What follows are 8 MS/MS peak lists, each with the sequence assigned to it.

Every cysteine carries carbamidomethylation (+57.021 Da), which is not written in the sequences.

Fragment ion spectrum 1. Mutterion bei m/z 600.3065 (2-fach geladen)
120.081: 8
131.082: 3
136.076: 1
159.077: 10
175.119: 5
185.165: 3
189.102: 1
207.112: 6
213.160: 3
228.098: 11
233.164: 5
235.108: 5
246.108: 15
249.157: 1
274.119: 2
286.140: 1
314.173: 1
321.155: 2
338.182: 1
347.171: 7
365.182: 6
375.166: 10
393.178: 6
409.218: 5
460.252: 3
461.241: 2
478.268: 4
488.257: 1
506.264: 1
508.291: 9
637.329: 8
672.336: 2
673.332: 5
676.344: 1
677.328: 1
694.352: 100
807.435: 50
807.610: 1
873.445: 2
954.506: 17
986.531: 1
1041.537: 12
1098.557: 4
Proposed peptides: {"TGSFIGEVAYR": "near certain, 99%"}
Formula: C54H82N14O17; Order taken from the database: none
Explained peaks: 120.081: imm. F | 131.082: a2 | 136.076: imm. Y | 159.077: b2 | 175.119: y1 | 207.112: int. SF-CO | 228.098: b3-H2O | 235.108: int. SF | 246.108: b3 | 286.140: int. GEV | 321.155: y2-NH3 | 338.182: y2 | 365.182: a4 | 375.166: b4-H2O | 393.178: b4 | 409.218: y3 | 478.268: a5 | 506.264: b5 | 508.291: y4 | 637.329: y5 | 676.344: y6-H2O | 677.328: y6-NH3 | 694.352: y6 | 807.435: y7 | 954.506: y8 | 1041.537: y9 | 1098.557: y10

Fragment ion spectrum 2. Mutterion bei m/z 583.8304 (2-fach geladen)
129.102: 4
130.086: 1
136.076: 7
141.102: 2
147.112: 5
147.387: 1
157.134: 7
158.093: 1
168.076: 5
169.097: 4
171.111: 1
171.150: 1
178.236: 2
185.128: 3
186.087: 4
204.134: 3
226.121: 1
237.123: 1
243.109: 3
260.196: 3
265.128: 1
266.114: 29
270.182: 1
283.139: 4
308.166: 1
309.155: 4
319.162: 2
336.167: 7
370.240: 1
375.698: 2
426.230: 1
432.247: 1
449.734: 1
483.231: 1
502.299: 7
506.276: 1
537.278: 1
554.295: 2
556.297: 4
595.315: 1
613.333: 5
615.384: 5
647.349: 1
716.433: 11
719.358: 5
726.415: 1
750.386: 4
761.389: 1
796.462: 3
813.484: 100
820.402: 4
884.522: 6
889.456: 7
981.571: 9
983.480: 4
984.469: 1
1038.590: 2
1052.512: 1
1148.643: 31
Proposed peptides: {"QGPAPTINQLK": "near certain, 99%"}
Formula: C51H87N15O16; Order taken from the database: N8-Q9
Explained peaks: 129.102: y1-H2O | 130.086: y1-NH3 | 141.102: int. PA-CO | 147.112: y1 | 158.093: a2 | 168.076: b2-H2O | 169.097: int. PA | 186.087: b2 | 226.121: int. GPA | 243.109: int. NQ | 260.196: y2 | 265.128: b3-H2O | 266.114: b3-NH3 | 283.139: b3 | 336.167: b4-H2O | 502.299: y4 | 554.295: int. PTINQ | 615.384: y5 | 647.349: b7-H2O | 716.433: y6 | 761.389: b8-H2O | 796.462: y7-NH3 | 813.484: y7 | 884.522: y8 | 889.456: b9-H2O | 981.571: y9 | 1038.590: y10

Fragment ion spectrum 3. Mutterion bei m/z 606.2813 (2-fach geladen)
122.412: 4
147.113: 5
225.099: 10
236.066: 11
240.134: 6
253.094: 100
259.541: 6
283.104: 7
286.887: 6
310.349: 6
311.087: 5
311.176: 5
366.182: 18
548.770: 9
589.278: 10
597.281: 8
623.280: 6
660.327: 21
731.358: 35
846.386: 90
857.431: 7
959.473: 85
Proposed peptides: {"DHLDAAWNNR": "near certain, 99%"}
Formula: C51H74N18O17; Order taken from the database: W7-R10
Explained peaks: 225.099: a2 | 253.094: b2 | 366.182: b3 | 548.770: y9^2 | 589.278: y4 | 597.281: parent-H2O^2 | 623.280: b6 | 660.327: y5 | 731.358: y6 | 846.386: y7 | 959.473: y8

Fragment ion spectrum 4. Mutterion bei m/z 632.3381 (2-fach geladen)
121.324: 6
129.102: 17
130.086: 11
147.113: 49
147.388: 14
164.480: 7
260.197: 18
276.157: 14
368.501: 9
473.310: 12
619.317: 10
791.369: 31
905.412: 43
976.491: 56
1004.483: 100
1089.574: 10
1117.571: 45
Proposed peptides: {"RFVSEGDGGVIK": "very likely, 90%"}
Formula: C55H90N16O18; Order taken from the database: R1-E5, G6-D7
Explained peaks: 129.102: y1-H2O | 130.086: y1-NH3 | 147.113: y1 | 260.197: y2 | 473.310: y5 | 619.317: b5 | 791.369: b7 | 905.412: b9 | 976.491: a10 | 1004.483: b10 | 1089.574: y11-H2O | 1117.571: b11

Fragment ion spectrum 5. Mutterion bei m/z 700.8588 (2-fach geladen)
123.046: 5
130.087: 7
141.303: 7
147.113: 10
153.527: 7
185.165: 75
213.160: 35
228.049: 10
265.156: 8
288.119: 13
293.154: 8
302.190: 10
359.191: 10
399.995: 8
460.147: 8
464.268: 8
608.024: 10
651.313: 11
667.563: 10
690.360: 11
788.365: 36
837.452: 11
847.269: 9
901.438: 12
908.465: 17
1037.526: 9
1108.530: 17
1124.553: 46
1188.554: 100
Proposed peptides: {"LVSAELHEVM[Oxidation]EK": "very likely, 90%"}
Formula: C60H101N15O21S; Order taken from the database: L1-V2, S3-E5, E8-E11
Explained peaks: 130.087: y1-NH3 | 147.113: y1 | 185.165: a2 | 213.160: b2 | 288.119: int. SAE | 359.191: y3-CH4SO | 651.313: y5 | 788.365: y6 | 837.452: y7-CH4SO | 901.438: y7 | 1037.526: y9-CH4SO | 1188.554: y10

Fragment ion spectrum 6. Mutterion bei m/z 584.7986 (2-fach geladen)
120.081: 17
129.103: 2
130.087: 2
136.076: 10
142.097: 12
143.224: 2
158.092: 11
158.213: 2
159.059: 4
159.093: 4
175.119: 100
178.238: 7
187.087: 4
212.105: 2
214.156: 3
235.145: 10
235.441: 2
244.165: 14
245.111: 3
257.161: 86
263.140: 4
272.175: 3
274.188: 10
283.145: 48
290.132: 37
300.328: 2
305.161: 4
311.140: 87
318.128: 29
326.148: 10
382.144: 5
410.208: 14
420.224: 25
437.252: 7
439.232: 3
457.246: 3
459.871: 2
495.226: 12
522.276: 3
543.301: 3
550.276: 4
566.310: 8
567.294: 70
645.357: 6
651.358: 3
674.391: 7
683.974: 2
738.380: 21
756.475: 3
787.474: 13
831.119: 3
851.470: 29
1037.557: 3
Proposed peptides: {"MWISFM[Oxidation]IPK": "near certain, 99%"}
Formula: C56H85N11O12S2; Order taken from the database: F5-I7, P8-K9
Explained peaks: 120.081: imm. F | 129.103: y1-H2O | 130.087: y1-NH3 | 159.093: imm. W | 244.165: y2 | 290.132: a2 | 318.128: b2 | 382.144: int. SFM[Oxidation] | 495.226: int. ISFM[Oxidation] | 651.358: y5 | 674.391: y6-CH4SO | 738.380: y6 | 787.474: y7-CH4SO | 851.470: y7 | 1037.557: y8

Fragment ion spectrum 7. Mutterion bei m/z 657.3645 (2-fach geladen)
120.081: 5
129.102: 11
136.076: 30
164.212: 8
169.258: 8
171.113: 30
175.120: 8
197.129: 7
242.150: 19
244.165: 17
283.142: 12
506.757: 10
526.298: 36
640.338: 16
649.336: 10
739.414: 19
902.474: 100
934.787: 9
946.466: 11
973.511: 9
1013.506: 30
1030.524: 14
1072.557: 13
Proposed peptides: {"VAIQYVNPANPK": "near certain, 99%"}
Formula: C60H96N16O17; Order taken from the database: V1-A2, P8-N10, P11-K12
Explained peaks: 129.102: y1-H2O | 136.076: imm. Y | 171.113: b2 | 242.150: int. IQ | 244.165: y2 | 283.142: int. NPA | 526.298: y5 | 640.338: y6 | 739.414: y7 | 902.474: y8 | 1013.506: y9-NH3 | 1030.524: y9

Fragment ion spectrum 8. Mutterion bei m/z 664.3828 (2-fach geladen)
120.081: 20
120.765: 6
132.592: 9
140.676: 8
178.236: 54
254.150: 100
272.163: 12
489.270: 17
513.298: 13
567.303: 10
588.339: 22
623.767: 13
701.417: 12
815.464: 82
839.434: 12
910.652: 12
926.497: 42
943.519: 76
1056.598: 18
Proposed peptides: {"ASLLQNLVNDLK": "near certain, 99%"}
Formula: C58H102N16O19; Order taken from the database: A1-L3, N9-K12
Explained peaks: 254.150: b3-H2O | 272.163: b3 | 489.270: y4 | 513.298: b5 | 588.339: y5 | 701.417: y6 | 815.464: y7 | 926.497: y8-NH3 | 943.519: y8 | 1056.598: y9

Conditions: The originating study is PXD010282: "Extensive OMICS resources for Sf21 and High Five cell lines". The study covers Spodoptera frugiperda and Trichoplusia ni. The sample was digested using trypsin. Processing: isotope clusters collapsed and converted to charge 1; other peaks left as measured.